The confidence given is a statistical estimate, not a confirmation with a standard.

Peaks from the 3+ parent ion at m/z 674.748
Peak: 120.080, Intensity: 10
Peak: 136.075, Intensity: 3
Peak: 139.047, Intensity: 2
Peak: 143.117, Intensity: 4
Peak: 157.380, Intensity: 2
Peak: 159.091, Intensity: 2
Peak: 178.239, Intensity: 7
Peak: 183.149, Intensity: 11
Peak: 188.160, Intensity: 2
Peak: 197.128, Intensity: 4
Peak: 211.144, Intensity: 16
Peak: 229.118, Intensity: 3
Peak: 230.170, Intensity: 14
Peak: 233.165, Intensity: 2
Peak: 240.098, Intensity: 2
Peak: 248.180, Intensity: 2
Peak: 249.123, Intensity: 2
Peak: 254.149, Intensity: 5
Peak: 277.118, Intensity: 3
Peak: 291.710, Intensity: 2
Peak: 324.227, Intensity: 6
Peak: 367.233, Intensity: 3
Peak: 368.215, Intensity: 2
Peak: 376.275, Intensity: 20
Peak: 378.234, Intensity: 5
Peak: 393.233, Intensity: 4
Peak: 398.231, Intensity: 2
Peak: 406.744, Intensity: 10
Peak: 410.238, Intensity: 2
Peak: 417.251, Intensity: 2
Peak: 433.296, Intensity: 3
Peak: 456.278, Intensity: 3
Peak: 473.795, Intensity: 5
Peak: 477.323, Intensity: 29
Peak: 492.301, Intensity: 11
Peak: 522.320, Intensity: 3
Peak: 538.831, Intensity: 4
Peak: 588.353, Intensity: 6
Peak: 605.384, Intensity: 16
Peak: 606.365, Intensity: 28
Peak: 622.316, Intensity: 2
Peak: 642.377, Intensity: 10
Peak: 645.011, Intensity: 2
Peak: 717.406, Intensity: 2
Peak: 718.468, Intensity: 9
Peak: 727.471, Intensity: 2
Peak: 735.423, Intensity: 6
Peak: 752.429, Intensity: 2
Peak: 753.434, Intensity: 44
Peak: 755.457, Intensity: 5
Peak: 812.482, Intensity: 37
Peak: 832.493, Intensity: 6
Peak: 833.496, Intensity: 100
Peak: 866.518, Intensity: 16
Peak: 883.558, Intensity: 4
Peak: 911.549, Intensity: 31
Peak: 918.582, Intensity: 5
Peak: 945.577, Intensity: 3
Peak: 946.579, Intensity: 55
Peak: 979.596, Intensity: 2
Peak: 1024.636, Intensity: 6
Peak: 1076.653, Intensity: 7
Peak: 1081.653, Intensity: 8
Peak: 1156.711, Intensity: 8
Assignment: (+229.16)-YVILDIPLLFETK(+229.16)
P(correct): 0.99
Could also be: none
Mods: a TMT 6/10/11-plex tag on the N-terminus and a TMT 6/10/11-plex tag on K13
Elemental formula: C93[13C]8H162N16[15N]2O24
Matched intensity: 70%
Bonds covered: 12 of 12
Protein: Dephospho-CoA kinase domain containing (DCAKD, A0ABI7WYV4)
Location: 109-121
Stretches of unproven order: none
Ions assigned:
* 120.080 = imm(F)
* 136.075 = imm(Y)
* 183.149 = int IP-CO
* 211.144 = int IP
* 229.118 = int LD
* 230.170 = whole tag
* 249.123 = int FE-CO
* 277.118 = int FE
* 324.227 = int IPL
* 368.215 = y4-H2O^2
* 376.275 = y1
* 393.233 = b1
* 477.323 = y2
* 492.301 = b2
* 538.831 = y7^2
* 588.353 = y3-H2O
* 605.384 = b3
* 606.365 = y3
* 718.468 = b4
* 735.423 = y4-H2O
* 753.434 = y4
* 833.496 = b5
* 866.518 = y5
* 918.582 = a6
* 946.579 = b6
* 979.596 = y6
* 1076.653 = y7
* 1156.711 = b8

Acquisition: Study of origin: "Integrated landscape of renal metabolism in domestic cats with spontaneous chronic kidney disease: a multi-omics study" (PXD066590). The sample analysed here came from Felis catus. Experimental condition: material: kidney medulla. Enzyme used for proteolysis: trypsin. Note that the instrument was Orbitrap Fusion Lumos.